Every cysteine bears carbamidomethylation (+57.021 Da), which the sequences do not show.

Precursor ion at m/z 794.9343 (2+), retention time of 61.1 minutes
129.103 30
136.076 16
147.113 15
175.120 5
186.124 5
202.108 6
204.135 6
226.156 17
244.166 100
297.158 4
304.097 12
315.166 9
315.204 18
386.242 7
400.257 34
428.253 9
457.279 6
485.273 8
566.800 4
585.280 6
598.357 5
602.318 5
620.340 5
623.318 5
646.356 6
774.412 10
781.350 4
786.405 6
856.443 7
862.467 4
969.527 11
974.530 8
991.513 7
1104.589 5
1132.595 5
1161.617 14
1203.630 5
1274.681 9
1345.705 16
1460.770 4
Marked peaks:
- y_1-H2O, 129.103
- imm Y, 136.076
- y_1, 147.113
- b_2, 186.124
- y_2-H2O, 226.156
- y_2, 244.166
- b_3-H2O, 297.158
- b_3, 315.166
- y_3, 315.204
- y_4, 386.242
- a_4, 400.257
- b_4, 428.253
- y_5, 457.279
- b_5, 485.273
- b_10^2+, 566.800
- b_6, 598.357
- b_11^2+, 602.318
- y_6, 620.340
- b_8, 856.443
- y_8, 862.467
- b_9, 969.527
- y_9, 991.513
- y_10, 1104.589
- b_10, 1132.595
- y_11, 1161.617
- b_11, 1203.630
- b_13, 1345.705
- y_14, 1460.770
Interpretation: KGEIGLEEIYAAAPK
How sure: 0.99
Modified residues: none | Theoretical neutral mass: 1587.8508 Da | Matched intensity: 82% | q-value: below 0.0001 | Measured neutral mass: 1587.854 Da | Order taken from the database: none

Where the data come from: The sample was prepared from Ectocarpus siliculosus. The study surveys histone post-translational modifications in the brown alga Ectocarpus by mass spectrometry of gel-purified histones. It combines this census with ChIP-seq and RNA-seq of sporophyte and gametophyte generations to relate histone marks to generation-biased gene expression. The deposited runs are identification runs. Sample conditions: strain: Ec32; material: histones from isolated nuclei; extract: acid-extracted histones, SDS-PAGE gel band, protease digest. Enzyme used for proteolysis: trypsin. Which instrument and fragmentation? Q Exactive HF-X and HCD.